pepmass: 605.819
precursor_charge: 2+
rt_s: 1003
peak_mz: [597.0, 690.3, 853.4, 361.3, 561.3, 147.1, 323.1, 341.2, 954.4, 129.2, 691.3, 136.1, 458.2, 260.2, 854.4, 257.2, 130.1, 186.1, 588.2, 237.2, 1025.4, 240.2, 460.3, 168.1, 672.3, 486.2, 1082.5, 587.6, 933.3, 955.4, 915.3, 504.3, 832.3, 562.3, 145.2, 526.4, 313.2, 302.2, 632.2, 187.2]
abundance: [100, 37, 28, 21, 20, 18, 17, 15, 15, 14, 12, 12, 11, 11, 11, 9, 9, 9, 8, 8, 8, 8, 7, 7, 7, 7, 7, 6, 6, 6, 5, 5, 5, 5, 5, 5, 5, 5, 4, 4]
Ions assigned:
mz,ion
147.1,y1 +K
260.2,y2 +L
361.3,y3 +T
460.3,y4 +V
561.3,y5 +T
690.3,y6 +E
853.4,y7 +Y
954.4,y8 +T
1025.4,y9 +A
1082.5,y10 +G
186.1,b2 +QG
257.2,b3 +A
129.2,y1-H2O
672.3,y6-H2O
168.1,b2-H2O
240.2,b3-NH3
341.2,b4-NH3
632.2,b6-H2O
832.3,b8-H2O
933.3,b9-H2O
597.0,p-H2O^2
136.1,immonium Y
562.3,y5 iso1
691.3,y6 iso1
854.4,y7 iso1
955.4,y8 iso1
Potential peptides:
- QGATYETVTLK [firm, 99%]
Formula: C53H87N13O19
Calculated monoisotopic mass: 1209.6241 Da
Share of listed intensity explained: 80%
Bond coverage: 10 of 10
Organism: Drosophila melanogaster
Measured neutral mass: 1209.623 Da

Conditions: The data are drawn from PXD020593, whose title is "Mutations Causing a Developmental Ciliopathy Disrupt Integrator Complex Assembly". The study's record names Drosophila melanogaster and Homo sapiens. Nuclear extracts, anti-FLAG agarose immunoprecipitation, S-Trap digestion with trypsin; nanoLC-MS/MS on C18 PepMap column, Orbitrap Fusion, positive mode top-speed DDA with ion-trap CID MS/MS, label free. The protein sample was treated with trypsin for digestion. Data acquired on Orbitrap Fusion. Low-resolution MS/MS; allow 0.5 m/z on fragment masses.